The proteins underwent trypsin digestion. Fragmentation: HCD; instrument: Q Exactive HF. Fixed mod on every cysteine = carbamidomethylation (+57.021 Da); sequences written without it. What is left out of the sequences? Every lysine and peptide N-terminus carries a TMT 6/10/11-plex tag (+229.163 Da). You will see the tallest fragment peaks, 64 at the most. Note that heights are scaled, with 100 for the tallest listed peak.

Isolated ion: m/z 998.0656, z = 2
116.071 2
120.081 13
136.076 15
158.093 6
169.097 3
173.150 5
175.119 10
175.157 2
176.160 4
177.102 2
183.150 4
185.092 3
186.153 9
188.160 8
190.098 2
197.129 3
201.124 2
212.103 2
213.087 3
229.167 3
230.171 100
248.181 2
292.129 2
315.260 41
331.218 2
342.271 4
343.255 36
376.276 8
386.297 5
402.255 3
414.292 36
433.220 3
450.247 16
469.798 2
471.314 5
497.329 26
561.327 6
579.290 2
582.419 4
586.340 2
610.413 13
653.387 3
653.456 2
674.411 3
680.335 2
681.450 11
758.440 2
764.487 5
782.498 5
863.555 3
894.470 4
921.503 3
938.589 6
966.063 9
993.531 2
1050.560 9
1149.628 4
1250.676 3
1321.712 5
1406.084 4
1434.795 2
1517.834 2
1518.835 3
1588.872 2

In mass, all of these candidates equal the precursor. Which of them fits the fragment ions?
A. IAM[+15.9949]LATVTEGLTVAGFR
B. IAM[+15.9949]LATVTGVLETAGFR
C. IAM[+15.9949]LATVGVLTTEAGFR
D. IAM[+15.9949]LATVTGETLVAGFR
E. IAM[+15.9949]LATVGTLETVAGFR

Option C. The b and y ions that match come to 11 for A, 12 for B, 15 for C, 11 for D and 12 for E.

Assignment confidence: confident
Fragment ions: 230.171 -> intact tag | 315.260 -> a(1) | 343.255 -> b(1) | 414.292 -> b(2) | 497.329 -> b(3)-CH4SO | 450.247 -> y(4) | 610.413 -> b(4)-CH4SO | 120.081 -> imm(F) | 681.450 -> b(5)-CH4SO | 175.119 -> y(1) | 966.063 -> prec-CH4SO 2+ | 1050.560 -> y(10) | 938.589 -> b(8)-CH4SO | 158.093 -> y(1)-NH3 | 561.327 -> b(3) | 782.498 -> b(6)-CH4SO | 386.297 -> a(2) | 1321.712 -> y(13) | 1149.628 -> y(11) | 894.470 -> y(8) | 1518.835 -> y(15)-CH4SO isotope | 674.411 -> b(4) | 1250.676 -> y(12) | 433.220 -> y(4)-NH3 | 1434.795 -> y(14) | 680.335 -> y(6) | 1588.872 -> y(16)-CH4SO | 993.531 -> y(9) | 579.290 -> y(5) | 1517.834 -> y(15)-CH4SO